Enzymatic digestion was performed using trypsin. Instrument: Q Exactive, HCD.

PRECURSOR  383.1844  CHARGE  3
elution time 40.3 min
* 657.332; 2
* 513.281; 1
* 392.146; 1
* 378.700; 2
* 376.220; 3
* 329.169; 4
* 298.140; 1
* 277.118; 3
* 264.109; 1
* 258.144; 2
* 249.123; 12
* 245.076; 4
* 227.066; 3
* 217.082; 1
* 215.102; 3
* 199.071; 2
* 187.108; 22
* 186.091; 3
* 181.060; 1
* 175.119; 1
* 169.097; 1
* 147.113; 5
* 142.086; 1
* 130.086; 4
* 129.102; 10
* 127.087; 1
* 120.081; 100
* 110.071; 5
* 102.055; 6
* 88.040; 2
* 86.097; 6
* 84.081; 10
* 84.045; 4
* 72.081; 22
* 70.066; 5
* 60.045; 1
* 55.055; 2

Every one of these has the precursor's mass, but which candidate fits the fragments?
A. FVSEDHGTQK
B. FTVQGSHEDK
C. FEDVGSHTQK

C, namely FEDVGSHTQK.

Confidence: near certain
Labelled peaks:
ion	m/z
y1	147.113
y3	376.220
y4	513.281
y6	657.332
y6^2	329.169
y7^2	378.700
b2	277.118
b3	392.146
y1-18	129.102
y1-17	130.086
y2-17	258.144
a2	249.123
int. DV-28	187.108
int. DV	215.102
int. ED-28	217.082
int. ED-18	227.066
int. ED	245.076
imm S	60.045
imm V	72.081
imm E-18	84.045
imm K-17	84.081
imm D	88.040
imm E	102.055
imm H	110.071
imm F	120.081